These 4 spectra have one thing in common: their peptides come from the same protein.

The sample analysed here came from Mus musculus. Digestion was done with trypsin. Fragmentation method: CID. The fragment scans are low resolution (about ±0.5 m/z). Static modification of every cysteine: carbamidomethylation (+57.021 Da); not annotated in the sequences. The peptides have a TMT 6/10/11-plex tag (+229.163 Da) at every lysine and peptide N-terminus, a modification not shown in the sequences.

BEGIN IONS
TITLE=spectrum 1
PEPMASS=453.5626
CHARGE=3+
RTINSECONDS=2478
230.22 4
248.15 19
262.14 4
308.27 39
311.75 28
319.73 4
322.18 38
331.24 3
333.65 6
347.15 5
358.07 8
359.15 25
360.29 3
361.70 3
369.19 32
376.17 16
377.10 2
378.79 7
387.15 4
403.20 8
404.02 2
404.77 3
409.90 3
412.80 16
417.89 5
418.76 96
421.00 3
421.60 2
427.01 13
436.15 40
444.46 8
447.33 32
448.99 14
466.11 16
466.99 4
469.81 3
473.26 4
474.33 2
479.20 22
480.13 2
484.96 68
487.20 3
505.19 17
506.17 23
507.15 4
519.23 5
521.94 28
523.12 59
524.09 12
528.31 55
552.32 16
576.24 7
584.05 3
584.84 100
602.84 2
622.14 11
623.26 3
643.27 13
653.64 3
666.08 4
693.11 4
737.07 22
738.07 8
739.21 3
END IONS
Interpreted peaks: y3+ 466.11, y4+ 523.12, y4++ 262.14, y5+ 622.14, y5++ 311.75, y6+ 693.11, y6++ 347.15, y8++ 484.96, b2+ 519.23, b3+ 666.08, b4+ 737.07, b4++ 369.19, b5++ 418.76, b6++ 447.33, y4-NH3+ 506.17, y3+ isotope 466.99, y4-NH3+ isotope 507.15, y4+ isotope 524.09, y5+ isotope 623.26, b4+ isotope 738.07
Leading candidate: CEFAVGYQR
Conf.: very high, 99%
Alternative assignments: none

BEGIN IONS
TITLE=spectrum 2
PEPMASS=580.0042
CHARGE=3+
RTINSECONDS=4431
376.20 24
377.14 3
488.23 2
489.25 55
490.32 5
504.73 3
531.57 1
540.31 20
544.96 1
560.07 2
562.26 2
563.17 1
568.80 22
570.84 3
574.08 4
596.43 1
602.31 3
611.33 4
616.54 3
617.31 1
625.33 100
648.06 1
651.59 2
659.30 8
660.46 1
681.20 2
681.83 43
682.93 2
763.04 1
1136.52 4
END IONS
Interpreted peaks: y1+ 376.20, y2+ 489.25, y3+ 602.31, y4+ 659.30, b7++ 504.73, b8++ 540.31, b9+ 1136.52, b9++ 568.80, b10++ 625.33, b11++ 681.83, precursor-H2O+++ 574.08, y1+ isotope 377.14, y2+ isotope 490.32, y4+ isotope 660.46
Leading candidate: VFASEMNAGIIK
Conf.: very high, 99%
Alternative assignments: none

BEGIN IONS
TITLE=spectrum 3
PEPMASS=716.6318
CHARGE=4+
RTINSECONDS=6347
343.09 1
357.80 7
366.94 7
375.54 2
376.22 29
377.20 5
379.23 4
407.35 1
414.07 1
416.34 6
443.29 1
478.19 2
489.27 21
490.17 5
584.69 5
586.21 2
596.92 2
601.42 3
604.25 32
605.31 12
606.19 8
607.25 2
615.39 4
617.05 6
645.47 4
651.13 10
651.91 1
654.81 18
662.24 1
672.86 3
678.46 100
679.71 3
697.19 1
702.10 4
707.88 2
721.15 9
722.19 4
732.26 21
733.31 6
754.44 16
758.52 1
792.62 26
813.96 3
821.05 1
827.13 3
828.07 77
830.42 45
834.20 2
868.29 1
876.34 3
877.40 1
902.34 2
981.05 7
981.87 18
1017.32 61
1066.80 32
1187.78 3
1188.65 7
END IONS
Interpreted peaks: y1+ 376.22, y2+ 489.27, y3+ 604.25, y4+ 732.26, y5++ 416.34, b8++ 615.39, b9++ 672.86, b10++ 754.44, b11++ 828.07, b12++ 876.34, b14++ 981.87, b15++ 1017.32, b16++ 1066.80, y3-H2O+ 586.21, y10++ or b15+++ 678.46, y2+ isotope 490.17, y3+ isotope 605.31, y4+ isotope 733.31
Leading candidate: FSEAEHWLDYFPPLAVQDLK
Conf.: very high, 99%
Alternative assignments: none

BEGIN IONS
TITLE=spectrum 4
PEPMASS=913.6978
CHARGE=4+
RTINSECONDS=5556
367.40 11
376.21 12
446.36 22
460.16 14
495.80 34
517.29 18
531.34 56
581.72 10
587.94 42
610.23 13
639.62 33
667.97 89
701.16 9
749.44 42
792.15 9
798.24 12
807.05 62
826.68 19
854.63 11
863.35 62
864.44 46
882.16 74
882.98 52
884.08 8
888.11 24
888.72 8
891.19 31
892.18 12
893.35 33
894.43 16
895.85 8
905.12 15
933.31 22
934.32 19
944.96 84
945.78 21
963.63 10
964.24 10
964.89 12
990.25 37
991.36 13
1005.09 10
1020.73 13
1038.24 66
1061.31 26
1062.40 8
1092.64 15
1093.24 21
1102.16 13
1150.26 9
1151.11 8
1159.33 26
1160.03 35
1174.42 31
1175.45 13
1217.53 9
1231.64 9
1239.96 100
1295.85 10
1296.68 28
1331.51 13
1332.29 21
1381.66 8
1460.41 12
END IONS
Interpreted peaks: y1+ 376.21, y2++ 367.40, y3++ 460.16, y4++ 517.29, y5++ 581.72, y8++ 749.44, y9++ 807.05, y10++ 863.35, y11++ 944.96, y12++ 1038.24, y13++ 1102.16, y15++ 1239.96, y15+++ 826.68, y16++ 1295.85, y17++ 1331.51, y17+++ 888.11, y18++ 1381.66, b5+ 792.15, b6+ 891.19, b7+ 990.25, b8+ 1061.31, b9+ 1174.42, b13++ 882.16, b14++ 963.63, b15++ 1020.73, b22++ 1460.41, y7++ or b10++ 667.97, b17++ or y14++ 1159.33, b6+ isotope 892.18, b7+ isotope 991.36, b8+ isotope 1062.40, b9+ isotope 1175.45
Leading candidate: SADECVVALCDQWYLDYGDENWKK
Conf.: very high, 99%
Alternative assignments: none

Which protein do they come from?
Leucine--tRNA ligase, cytoplasmic (Lars1, Q8BMJ2).

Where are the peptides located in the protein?
CEFAVGYQR (72-80), FSEAEHWLDYFPPLAVQDLK (176-195), SADECVVALCDQWYLDYGDENWKK (520-543), VFASEMNAGIIK (798-809).

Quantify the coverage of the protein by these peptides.
The covered part amounts to 65 of 1178 residues (6%).